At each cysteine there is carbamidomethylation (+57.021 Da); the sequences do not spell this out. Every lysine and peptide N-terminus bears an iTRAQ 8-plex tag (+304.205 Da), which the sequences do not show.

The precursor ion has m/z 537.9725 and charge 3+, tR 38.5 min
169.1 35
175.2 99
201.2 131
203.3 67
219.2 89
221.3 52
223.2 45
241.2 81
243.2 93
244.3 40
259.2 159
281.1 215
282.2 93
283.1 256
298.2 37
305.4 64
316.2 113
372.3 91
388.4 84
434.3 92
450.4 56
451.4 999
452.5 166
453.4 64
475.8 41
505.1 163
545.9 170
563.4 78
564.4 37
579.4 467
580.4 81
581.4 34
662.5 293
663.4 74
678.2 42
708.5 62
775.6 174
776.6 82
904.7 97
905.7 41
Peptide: EEVLEEGAK (high)
Modified residues: only the fixed ones; Calculated mass: 1610.8977 Da; Precursor error: -1.2 ppm; Matched intensity: 59%; Cleavages seen: 8 of 8; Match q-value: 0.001; Measured neutral mass: 1610.896 Da; Order not fixed by the main ion series: none
Fragment matches:
169.1 35 unassigned
175.2 99 unassigned
201.2 131 unassigned
203.3 67 unassigned
219.2 89 unassigned
221.3 52 unassigned
223.2 45 unassigned
241.2 81 unassigned
243.2 93 unassigned
244.3 40 unassigned
259.2 159 unassigned
281.1 215 unassigned
282.2 93 unassigned
283.1 256 unassigned
298.2 37 unassigned
305.4 64 unassigned
316.2 113 unassigned
372.3 91 unassigned
388.4 84 b4^2
434.3 92 b1
450.4 56 unassigned
451.4 999 y1
452.5 166 y1 iso1
453.4 64 unassigned
475.8 41 y6^2
505.1 163 unassigned
545.9 170 b7^2
563.4 78 b2
564.4 37 b2 iso1
579.4 467 y3
580.4 81 y3 iso1
581.4 34 unassigned
662.5 293 b3
663.4 74 b3 iso1
678.2 42 unassigned
708.5 62 y4
775.6 174 b4
776.6 82 b4 iso1
904.7 97 b5
905.7 41 b5 iso1

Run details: The material is from Rattus rattus. Conditions of this sample: material: INS-1E insulinoma cells; strain: INS-1E. Proteins were digested with trypsin. The instrument in this experiment was LTQ Orbitrap Velos; ions were fragmented by CID. Expect fragment mass errors of up to 0.5 m/z.